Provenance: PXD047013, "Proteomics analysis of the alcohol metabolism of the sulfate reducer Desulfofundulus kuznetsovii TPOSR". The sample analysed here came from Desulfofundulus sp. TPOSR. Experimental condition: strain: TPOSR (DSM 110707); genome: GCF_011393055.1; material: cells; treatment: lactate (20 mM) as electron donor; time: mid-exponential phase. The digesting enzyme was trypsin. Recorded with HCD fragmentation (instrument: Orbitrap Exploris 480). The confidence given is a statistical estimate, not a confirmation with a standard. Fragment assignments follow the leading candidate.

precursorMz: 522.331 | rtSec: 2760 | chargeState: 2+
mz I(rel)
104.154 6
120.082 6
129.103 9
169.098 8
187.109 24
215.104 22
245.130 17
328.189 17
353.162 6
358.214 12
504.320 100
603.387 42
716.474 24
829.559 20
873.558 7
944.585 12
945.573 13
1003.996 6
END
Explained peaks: y_4 504.320 | y_5 603.387 | a_2 187.109 | y_6 716.474 | b_2 215.104 | y_7 829.559 | internal PF 245.130 | b_3 328.189 | y_8 944.585 | internal PFL 358.214 | y_1-H2O 129.103 | imm F 120.082
Proposed peptide: VDLLVPFLK [99%]
Modifications: none; Intensity explained: 87%; Precursor neutral mass: 1042.647 Da; Order not fixed by the main ion series: P6-K9